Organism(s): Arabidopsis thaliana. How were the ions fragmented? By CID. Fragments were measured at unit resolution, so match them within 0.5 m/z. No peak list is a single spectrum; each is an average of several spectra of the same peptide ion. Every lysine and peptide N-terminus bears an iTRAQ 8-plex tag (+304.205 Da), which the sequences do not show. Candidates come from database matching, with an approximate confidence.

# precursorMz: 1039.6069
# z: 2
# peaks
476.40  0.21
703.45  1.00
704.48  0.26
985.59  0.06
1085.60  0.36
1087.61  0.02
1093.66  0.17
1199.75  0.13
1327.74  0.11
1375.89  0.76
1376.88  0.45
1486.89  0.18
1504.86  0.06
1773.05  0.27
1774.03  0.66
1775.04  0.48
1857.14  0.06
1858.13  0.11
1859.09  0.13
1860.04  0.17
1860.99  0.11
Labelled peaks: 1375.89 y10, 476.40 b2, 703.45 b4, 1085.60 b8, 1486.89 y11-NH3, 704.48 b4 isotope, 1376.88 y10 isotope
Candidates, best first: {"GNVQPDAVLQTVTK": 0.60}